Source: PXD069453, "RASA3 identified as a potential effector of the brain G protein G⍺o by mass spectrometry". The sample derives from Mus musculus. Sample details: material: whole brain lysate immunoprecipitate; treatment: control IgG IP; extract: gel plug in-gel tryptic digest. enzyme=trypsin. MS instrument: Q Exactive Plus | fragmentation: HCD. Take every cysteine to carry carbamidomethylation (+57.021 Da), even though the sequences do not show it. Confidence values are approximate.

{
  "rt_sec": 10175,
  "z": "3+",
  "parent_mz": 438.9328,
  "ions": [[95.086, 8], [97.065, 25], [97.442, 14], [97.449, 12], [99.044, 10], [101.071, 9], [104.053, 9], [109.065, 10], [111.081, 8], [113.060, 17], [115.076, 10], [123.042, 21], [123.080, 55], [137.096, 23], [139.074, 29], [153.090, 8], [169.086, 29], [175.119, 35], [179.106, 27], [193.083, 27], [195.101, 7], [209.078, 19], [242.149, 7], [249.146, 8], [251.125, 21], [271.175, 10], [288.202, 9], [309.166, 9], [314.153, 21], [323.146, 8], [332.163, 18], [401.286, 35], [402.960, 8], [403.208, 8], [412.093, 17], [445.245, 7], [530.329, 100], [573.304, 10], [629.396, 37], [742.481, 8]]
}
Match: MSLLQLVEILR (99%)
Chemical formula: C59H107N15O16S
Theoretical neutral mass: 1313.7741 Da
Explained intensity: 41%
Cleavages seen: 8 of 10
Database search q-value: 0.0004
From protein: Unconventional myosin-Ic (Myo1c, Q9WTI7)
Peak identities:
mz,ion
101.071,immonium Q
104.053,immonium M
175.119,y1
271.175,y2-17
288.202,y2
314.153,b3-18
332.163,b3
401.286,y3
445.245,b4
530.329,y4
573.304,b5
629.396,y5
742.481,y6